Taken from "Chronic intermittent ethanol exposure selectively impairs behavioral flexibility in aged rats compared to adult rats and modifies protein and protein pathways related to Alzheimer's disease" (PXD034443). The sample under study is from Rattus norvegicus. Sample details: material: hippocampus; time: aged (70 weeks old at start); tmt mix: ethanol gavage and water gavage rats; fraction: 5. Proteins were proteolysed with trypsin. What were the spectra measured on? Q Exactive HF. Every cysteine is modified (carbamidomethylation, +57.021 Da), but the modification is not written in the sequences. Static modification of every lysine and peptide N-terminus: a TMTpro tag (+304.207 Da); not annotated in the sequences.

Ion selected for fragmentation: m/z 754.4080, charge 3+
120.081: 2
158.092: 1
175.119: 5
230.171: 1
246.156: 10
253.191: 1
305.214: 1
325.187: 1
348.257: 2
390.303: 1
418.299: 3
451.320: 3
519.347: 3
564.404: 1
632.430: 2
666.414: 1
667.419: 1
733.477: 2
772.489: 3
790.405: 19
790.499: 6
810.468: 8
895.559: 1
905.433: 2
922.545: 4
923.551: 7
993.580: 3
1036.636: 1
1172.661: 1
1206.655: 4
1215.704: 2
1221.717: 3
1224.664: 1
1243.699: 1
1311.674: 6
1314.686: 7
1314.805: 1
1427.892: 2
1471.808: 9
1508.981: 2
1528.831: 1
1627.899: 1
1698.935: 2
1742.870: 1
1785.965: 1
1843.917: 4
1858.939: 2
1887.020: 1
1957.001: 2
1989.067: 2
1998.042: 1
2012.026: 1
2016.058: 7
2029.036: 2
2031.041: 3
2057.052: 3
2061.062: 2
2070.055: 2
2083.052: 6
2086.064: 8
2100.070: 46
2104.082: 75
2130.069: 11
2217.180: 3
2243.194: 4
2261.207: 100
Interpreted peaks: none made
Shortlist: no peptide assigned
Measured neutral mass: 2260.202 Da